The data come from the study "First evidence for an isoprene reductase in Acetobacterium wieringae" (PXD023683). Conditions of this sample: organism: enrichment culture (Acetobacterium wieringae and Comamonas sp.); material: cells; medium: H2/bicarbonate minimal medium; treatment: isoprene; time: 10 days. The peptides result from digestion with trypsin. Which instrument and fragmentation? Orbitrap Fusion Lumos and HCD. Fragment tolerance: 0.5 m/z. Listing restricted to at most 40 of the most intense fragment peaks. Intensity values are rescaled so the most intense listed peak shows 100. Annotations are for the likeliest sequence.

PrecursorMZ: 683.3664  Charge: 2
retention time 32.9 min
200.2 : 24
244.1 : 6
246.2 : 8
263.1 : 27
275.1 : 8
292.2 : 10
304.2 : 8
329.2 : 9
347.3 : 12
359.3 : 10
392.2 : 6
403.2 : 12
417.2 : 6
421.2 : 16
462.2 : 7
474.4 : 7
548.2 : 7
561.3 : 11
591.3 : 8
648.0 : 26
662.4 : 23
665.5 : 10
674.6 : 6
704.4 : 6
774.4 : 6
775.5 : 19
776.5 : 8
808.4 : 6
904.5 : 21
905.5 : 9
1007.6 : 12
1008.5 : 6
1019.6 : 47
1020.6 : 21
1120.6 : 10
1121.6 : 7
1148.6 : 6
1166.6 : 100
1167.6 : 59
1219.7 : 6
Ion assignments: 246.2 = y2 +VK; 359.3 = y3 +L; 474.4 = y4 +D; 561.3 = y5 +S; 662.4 = y6 +T; 775.5 = y7 +L; 904.5 = y8 +E; 1019.6 = y9 +D; 1166.6 = y10 +F; 648.0 = y11(2+) +K; 200.2 = b2 +AK; 347.3 = b3 +F; 462.2 = b4 +D; 591.3 = b5 +E; 704.4 = b6 +L; 403.2 = b7(2+) +T; 1007.6 = b9 +SD; 1120.6 = b10 +L; 1219.7 = b11 +V; 1148.6 = y10-H2O; 329.2 = b3-H2O; 674.6 = precursor-H2O(2+); 776.5 = y7+i; 905.5 = y8+i; 1008.5 = b9+i; 1020.6 = y9+i; 1121.6 = b10+i; 1167.6 = y10+i
Best match: AKFDELTSDLVK [confident, 99%]
PTMs: none
Chemical formula: C61H100N14O21
Bond coverage: 11 of 11
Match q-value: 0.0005
Residues the ladder does not order: none